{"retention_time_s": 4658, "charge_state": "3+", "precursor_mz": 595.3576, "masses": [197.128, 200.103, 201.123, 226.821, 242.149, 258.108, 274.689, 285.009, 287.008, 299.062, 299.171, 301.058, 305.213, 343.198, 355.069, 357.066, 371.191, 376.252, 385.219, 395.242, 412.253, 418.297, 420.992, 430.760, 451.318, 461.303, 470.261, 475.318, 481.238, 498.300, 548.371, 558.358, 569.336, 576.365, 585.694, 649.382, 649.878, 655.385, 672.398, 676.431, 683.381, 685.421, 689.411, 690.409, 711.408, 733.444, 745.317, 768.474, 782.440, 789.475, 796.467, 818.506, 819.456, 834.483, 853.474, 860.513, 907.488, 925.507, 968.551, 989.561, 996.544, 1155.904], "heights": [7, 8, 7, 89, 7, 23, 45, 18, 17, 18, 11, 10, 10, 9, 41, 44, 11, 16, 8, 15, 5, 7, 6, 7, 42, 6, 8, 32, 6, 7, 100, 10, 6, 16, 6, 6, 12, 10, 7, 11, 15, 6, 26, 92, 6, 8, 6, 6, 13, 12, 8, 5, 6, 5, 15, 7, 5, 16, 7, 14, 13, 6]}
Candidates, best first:
#1 AADIVLQAAIAAGAPK[TMTpro] (0.99)
Modified residues: a TMTpro tag on K16
Molecular formula: C74[13C]7H139N19[15N]2O23
Monoisotopic mass: 1783.0528 Da
Precursor mass error: -1.0 ppm
Explained intensity: 30%
Bond coverage: 10 of 15
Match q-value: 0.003
Order not shown by the fragments: A1-D3, L6-Q7, G13-A14
Explained peaks: 200.103 = internal AAG; 258.108 = b_3; 274.689 = y_2++; 305.213 = whole tag; 343.198 = a_4; 371.191 = b_4; 412.253 = internal VLQA; 451.318 = y_1; 470.261 = b_5; 548.371 = y_2; 676.431 = y_4; 711.408 = b_7; 782.440 = b_8; 818.506 = y_6; 853.474 = b_9

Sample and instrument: Digestion: trypsin. Data were collected on Orbitrap Fusion Lumos.